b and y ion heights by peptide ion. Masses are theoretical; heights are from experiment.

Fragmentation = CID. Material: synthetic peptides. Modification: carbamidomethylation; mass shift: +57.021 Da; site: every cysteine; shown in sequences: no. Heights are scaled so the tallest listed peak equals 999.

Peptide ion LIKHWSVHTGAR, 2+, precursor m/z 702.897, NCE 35
mz 227.175 abund 10 b2
mz 303.178 abund 40 y3
mz 355.270 abund 40 b3
mz 404.225 abund 120 y4
mz 457.236 abund 60 y8^2+
mz 492.329 abund 40 b4
mz 525.765 abund 759 y9^2+
mz 541.284 abund 250 y5
mz 580.322 abund 20 b10^2+
mz 589.812 abund 659 y10^2+
mz 615.841 abund 20 b11^2+
mz 640.353 abund 150 y6
mz 646.355 abund 90 y11^2+
mz 678.409 abund 250 b5
mz 727.385 abund 659 y7
mz 765.441 abund 50 b6
mz 864.509 abund 120 b7
mz 913.464 abund 999 y8
mz 1001.568 abund 90 b8
mz 1050.523 abund 949 y9
mz 1102.616 abund 40 b9
mz 1178.618 abund 70 y10
mz 1230.674 abund 40 b11

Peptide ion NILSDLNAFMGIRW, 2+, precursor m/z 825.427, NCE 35
mz 341.218 abund 120 b3
mz 361.198 abund 949 y2
mz 428.250 abund 40 b4
mz 474.282 abund 110 y3
mz 497.750 abund 20 y8^2+
mz 531.304 abund 669 y4
mz 543.277 abund 80 b5
mz 611.805 abund 30 y10^2+
mz 655.322 abund 10 y11^2+
mz 656.361 abund 170 b6
mz 662.344 abund 599 y5
mz 711.864 abund 270 y12^2+
mz 723.382 abund 999 b13^2+
mz 768.406 abund 100 y13^2+
mz 770.404 abund 100 b7
mz 809.413 abund 410 y6
mz 841.441 abund 180 b8
mz 880.450 abund 270 y7
mz 988.510 abund 270 b9
mz 994.493 abund 360 y8
mz 1107.577 abund 170 y9
mz 1119.550 abund 360 b10
mz 1176.572 abund 100 b11
mz 1222.604 abund 140 y10
mz 1289.656 abund 979 b12
mz 1309.636 abund 370 y11
mz 1422.720 abund 260 y12
mz 1445.757 abund 70 b13

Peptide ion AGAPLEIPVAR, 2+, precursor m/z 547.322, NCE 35
mz 410.240 abund 30 b5
mz 442.277 abund 160 y4
mz 447.774 abund 999 y8^2+
mz 483.293 abund 110 y9^2+
mz 539.282 abund 50 b6
mz 555.361 abund 70 y5
mz 652.366 abund 110 b7
mz 684.404 abund 70 y6
mz 797.488 abund 20 y7
mz 894.541 abund 50 y8

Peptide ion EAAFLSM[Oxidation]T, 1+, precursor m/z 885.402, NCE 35
mz 267.101 abund 18 y2
mz 272.124 abund 35 b3
mz 354.133 abund 386 y3
mz 419.193 abund 88 b4
mz 467.217 abund 333 y4
mz 532.277 abund 421 b5
mz 614.285 abund 841 y5
mz 619.309 abund 403 b6
mz 685.323 abund 438 y6
mz 756.360 abund 193 y7
mz 766.344 abund 999 b7

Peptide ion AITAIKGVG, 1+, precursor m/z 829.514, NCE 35
mz 286.176 abund 30 b3
mz 357.213 abund 170 b4
mz 360.224 abund 80 y4
mz 470.297 abund 230 b5
mz 473.308 abund 30 y5
mz 544.345 abund 10 y6
mz 598.392 abund 40 b6
mz 645.393 abund 40 y7
mz 655.414 abund 190 b7
mz 754.482 abund 999 b8